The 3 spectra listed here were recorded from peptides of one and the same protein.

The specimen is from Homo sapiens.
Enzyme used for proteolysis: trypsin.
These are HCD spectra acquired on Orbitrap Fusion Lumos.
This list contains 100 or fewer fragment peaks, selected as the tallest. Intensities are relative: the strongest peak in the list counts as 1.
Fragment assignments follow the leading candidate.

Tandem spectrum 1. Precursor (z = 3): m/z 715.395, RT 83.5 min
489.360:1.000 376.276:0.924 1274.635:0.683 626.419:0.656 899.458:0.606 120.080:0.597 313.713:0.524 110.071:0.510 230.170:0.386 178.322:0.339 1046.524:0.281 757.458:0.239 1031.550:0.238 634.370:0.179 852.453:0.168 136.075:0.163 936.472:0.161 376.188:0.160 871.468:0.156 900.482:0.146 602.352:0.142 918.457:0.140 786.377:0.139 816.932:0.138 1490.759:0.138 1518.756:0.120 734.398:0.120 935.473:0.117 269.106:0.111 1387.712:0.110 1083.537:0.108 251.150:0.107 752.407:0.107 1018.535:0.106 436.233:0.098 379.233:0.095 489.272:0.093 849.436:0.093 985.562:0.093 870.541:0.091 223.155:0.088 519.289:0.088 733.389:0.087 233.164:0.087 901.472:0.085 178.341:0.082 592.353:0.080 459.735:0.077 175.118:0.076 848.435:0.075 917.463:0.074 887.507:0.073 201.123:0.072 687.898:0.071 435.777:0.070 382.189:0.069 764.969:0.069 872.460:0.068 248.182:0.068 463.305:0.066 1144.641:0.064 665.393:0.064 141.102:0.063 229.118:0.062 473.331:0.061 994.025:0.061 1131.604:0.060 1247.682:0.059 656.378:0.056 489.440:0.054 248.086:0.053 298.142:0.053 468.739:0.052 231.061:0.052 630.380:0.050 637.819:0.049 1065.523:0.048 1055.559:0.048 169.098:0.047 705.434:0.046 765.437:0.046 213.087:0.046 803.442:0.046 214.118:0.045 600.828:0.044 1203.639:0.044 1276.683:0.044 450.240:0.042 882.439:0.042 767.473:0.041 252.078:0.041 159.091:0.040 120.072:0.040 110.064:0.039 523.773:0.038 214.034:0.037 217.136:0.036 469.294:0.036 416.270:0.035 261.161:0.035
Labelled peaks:
- imm. H, 110.071
- imm. F, 120.080
- int DL-CO, 201.123
- int HL-CO, 223.155
- int DL, 229.118
- cleaved tag, 230.170
- int IF-CO, 233.164
- int HL, 251.150
- int IF, 261.161
- int MH, 269.106
- y3++, 313.713
- int FLD, 376.188
- y1, 376.276
- y4++, 379.233
- int LMH, 382.189
- y5++, 435.777
- int IFLD, 489.272
- y2, 489.360
- b10++, 523.773
- y3, 626.419
- y14+++, 634.370
- b12++, 637.819
- y4, 757.458
- b8, 786.377
- y5, 870.541
- a9, 871.468
- b9-NH3, 882.439
- b9, 899.458
- y6, 985.562
- a10, 1018.535
- b10, 1046.524
- b12, 1274.635
- b13, 1387.712
- a14, 1490.759
- b14, 1518.756
Peptide: AGDLRDTGIFLDLMHLK[+229.1629], near certain

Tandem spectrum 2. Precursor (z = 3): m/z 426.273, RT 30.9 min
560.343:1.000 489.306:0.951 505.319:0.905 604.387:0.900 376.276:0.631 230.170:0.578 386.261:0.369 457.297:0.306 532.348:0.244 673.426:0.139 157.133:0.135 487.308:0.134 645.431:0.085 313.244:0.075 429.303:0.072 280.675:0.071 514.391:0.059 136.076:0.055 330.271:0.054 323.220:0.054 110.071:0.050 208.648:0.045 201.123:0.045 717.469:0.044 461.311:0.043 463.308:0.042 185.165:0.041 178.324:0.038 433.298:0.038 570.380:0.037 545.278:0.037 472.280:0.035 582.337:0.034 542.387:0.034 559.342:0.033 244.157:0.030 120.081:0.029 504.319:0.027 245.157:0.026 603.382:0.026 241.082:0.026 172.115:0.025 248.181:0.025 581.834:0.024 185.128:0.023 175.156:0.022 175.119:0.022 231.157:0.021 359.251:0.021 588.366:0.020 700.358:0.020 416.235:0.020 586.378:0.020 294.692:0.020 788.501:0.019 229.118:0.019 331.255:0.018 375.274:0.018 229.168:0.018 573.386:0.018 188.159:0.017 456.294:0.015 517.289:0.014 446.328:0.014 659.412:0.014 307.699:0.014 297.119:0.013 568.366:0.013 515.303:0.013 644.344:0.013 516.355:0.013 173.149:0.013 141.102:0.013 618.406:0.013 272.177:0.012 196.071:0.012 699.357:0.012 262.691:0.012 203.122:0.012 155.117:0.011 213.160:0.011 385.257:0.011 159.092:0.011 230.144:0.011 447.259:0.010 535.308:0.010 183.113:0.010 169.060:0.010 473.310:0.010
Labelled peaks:
- int AI-CO, 157.133
- int AI, 185.128
- int IV-CO, 185.165
- int VE-CO, 201.123
- int IV, 213.160
- int VE, 229.118
- cleaved tag, 230.170
- y2-H2O++, 244.157
- b2++, 245.157
- b3++, 280.675
- y1-NH3, 359.251
- y1, 376.276
- int K[+229.1629]A, 429.303
- a2, 461.311
- b2-NH3, 472.280
- y2-H2O, 487.308
- b2, 489.306
- y2, 505.319
- a3, 532.348
- int K[+229.1629]AI, 542.387
- b3, 560.343
- y6++, 573.386
- y3-H2O, 586.378
- y3, 604.387
- a4, 645.431
- b4, 673.426
- y4, 717.469
- y5, 788.501
Peptide: MK[+229.1629]AIVEK[+229.1629], near certain

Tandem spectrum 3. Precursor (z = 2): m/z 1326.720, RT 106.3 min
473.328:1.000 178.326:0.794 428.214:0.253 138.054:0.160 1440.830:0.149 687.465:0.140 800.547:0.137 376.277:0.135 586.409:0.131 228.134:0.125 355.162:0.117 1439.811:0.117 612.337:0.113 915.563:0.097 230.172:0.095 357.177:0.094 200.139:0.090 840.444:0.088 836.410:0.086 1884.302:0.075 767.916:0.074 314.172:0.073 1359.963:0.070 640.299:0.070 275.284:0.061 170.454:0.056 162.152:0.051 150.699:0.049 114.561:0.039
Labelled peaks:
- a2, 200.139
- b2, 228.134
- cleaved tag, 230.172
- int LEA, 314.172
- int PEQ, 355.162
- b3, 357.177
- y1, 376.277
- b4, 428.214
- y2, 473.328
- y3, 586.409
- b6, 612.337
- int PEQAVD, 640.299
- y4, 687.465
- y5, 800.547
- b8, 840.444
- y6, 915.563
- y11, 1439.811
Peptide: NLEALALDLMEPEQAVDLTLPK[+229.1629], near certain

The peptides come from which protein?
X-ray repair cross-complementing protein 6 (XRCC6, P12956).

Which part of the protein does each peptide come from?
AGDLRDTGIFLDLMHLK (190-206), MKAIVEK (462-468), NLEALALDLMEPEQAVDLTLPK (489-510).

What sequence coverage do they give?
Together they cover 46 out of 609 residues (8%).